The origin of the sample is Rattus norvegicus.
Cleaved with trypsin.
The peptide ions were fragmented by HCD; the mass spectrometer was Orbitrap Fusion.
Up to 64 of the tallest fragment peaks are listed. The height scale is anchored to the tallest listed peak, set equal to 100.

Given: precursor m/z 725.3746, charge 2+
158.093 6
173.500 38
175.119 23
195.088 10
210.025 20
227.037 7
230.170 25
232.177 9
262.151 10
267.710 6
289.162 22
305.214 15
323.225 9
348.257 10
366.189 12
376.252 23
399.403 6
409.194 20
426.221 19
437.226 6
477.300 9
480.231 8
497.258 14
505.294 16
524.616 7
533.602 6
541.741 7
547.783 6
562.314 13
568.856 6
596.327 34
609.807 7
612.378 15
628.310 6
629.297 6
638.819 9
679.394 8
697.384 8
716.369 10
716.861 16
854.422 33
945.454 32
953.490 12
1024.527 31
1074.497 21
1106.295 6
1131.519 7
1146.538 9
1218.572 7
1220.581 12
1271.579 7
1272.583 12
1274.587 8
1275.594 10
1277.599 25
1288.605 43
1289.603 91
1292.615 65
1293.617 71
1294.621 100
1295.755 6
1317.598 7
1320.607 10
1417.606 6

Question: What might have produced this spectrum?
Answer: [TMTpro]-AEGYEVAHGGR
Est. probability: 99%

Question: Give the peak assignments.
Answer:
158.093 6 y1-NH3
173.500 38 ?
175.119 23 y1
195.088 10 ?
210.025 20 ?
227.037 7 ?
230.170 25 ?
232.177 9 ?
262.151 10 ?
267.710 6 ?
289.162 22 y3
305.214 15 intact tag
323.225 9 ?
348.257 10 a1
366.189 12 ?
376.252 23 b1
399.403 6 ?
409.194 20 y4-NH3
426.221 19 y4
437.226 6 ?
477.300 9 a2
480.231 8 y5-NH3
497.258 14 y5
505.294 16 b2
524.616 7 ?
533.602 6 ?
541.741 7 ?
547.783 6 ?
562.314 13 b3
568.856 6 ?
596.327 34 y6
609.807 7 b9^2+
612.378 15 ?
628.310 6 ?
629.297 6 ?
638.819 9 ?
679.394 8 ?
697.384 8 ?
716.369 10 precursor-H2O^2+
716.861 16 precursor-NH3^2+
854.422 33 b5
945.454 32 y9
953.490 12 b6
1024.527 31 b7
1074.497 21 y10
1106.295 6 ?
1131.519 7 ?
1146.538 9 ?
1218.572 7 ?
1220.581 12 ?
1271.579 7 ?
1272.583 12 ?
1274.587 8 ?
1275.594 10 ?
1277.599 25 ?
1288.605 43 ?
1289.603 91 ?
1292.615 65 ?
1293.617 71 ?
1294.621 100 ?
1295.755 6 ?
1317.598 7 ?
1320.607 10 ?
1417.606 6 ?

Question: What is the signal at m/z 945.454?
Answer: m/z 945.454, ion y9, the last 9 residues (GYEVAHGGR), charge 1+.

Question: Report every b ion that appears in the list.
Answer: b1, b2, b3, b5, b6, b7 and b9.

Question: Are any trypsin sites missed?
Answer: No missed sites.

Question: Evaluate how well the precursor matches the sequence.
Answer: Error +0.9 ppm vs. calculated m/z 725.3739.